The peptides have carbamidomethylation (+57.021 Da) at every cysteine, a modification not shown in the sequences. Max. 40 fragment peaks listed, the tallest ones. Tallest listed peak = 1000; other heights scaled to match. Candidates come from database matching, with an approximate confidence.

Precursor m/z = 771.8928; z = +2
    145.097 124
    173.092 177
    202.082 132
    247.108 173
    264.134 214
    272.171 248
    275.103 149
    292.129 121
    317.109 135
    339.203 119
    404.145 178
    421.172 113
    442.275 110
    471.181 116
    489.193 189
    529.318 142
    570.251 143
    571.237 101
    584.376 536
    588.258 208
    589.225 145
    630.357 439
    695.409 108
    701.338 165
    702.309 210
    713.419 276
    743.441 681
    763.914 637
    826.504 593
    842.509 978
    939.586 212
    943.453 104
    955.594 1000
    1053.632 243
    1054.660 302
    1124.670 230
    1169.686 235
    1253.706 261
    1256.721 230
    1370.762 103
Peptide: QAGADEIVNDIELR [weak, 60%]; else KQSEEDVREGLPR [very weak, 5%]; else anything else [very weak, 35%]
The evidence is split between these peptides.
Fragment matches (first sequence): no ion series assigned

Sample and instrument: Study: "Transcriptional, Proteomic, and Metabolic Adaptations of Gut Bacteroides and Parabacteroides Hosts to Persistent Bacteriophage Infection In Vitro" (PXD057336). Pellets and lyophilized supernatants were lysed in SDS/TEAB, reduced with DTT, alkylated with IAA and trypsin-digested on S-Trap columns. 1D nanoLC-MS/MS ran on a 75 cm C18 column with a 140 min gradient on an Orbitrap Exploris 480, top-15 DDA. Cleavage enzyme: trypsin. The spectra come from Orbitrap Exploris 480, and fragmentation was by HCD.